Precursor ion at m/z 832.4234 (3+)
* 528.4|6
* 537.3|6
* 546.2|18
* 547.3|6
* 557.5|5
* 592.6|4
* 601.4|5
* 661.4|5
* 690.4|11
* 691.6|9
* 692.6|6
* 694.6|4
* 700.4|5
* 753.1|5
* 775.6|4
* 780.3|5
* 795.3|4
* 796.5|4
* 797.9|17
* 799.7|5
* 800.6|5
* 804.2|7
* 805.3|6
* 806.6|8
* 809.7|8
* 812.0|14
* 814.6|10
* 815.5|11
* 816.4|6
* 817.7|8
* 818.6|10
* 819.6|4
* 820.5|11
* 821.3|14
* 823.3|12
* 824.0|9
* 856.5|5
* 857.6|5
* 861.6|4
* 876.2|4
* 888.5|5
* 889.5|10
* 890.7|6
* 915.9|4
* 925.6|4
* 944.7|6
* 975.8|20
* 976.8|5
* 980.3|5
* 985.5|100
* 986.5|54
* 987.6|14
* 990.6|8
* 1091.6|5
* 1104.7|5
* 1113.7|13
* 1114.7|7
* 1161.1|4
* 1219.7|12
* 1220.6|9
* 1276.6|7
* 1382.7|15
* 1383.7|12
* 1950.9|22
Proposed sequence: LRQYEQATTQYKPNIDELER 99%
Formula: C108H171N31O37
Calculated mass: 2494.2452 Da
Error: +1.3 ppm
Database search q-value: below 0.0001
Protein's organism: Magallana gigas
Annotated peaks: y4-H2O+ (528.4), y4+ (546.2), y4+ isotope (547.3), y9++ (557.5), b10-H2O++ (601.4), y5+ (661.4), b5+ (690.4), b6+ (818.6), b6+ isotope (819.6), y7+ (888.5), b7+ (889.5), b7+ isotope (890.7), b16++ (975.8), y8+ (985.5), y8+ isotope (986.5), b8+ (990.6), b9+ (1091.6), y18-H2O++ (1104.7), y9+ or y18++ (1113.7), b19++ (1161.1), b10+ (1219.7), b10+ isotope (1220.6), y10+ (1276.6), b11+ (1382.7), b11+ isotope (1383.7)

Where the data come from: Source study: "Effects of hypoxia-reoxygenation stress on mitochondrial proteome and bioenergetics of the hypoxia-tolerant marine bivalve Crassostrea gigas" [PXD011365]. The sample derives from Magallana gigas. The digest was prepared with trypsin. Fragment tolerance: 0.5 m/z.